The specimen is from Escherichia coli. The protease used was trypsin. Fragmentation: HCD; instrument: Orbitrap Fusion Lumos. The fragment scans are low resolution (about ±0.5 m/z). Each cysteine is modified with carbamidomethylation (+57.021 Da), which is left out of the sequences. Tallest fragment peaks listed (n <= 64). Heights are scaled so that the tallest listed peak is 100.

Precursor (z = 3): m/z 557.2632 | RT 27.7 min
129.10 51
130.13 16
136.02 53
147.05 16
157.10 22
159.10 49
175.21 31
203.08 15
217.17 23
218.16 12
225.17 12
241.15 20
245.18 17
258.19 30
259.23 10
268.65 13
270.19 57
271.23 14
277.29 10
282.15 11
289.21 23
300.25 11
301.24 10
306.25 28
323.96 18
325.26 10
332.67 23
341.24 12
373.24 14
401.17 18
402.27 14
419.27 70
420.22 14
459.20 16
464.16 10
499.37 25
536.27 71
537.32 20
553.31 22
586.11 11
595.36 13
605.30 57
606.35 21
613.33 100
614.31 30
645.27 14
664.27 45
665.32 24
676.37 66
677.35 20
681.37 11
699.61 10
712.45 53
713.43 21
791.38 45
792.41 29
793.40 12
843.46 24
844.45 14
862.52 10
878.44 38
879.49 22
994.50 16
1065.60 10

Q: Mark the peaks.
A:
* 175.21 = y1+ +R
* 306.25 = y2+ +M
* 419.27 = y3+ +I
* 605.30 = y4+ +W
* 676.37 = y5+ +A
* 791.38 = y6+ +D
* 878.44 = y7+ +S
* 258.19 = b2+ +TR
* 536.27 = b4+ +YD
* 268.65 = b4++
* 664.27 = b5+ +Q
* 332.67 = b5++
* 994.50 = b8+ +QSD
* 1065.60 = b9+ +A
* 157.10 = y1-H2O+
* 241.15 = b2-NH3+
* 136.02 = immonium Y
* 159.10 = immonium W
* 420.22 = y3+ iso1
* 537.32 = b4+ iso1
* 606.35 = y4+ iso1
* 665.32 = b5+ iso1
* 677.35 = y5+ iso1

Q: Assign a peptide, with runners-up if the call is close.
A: TRYDQQSDAWIMR - 0.99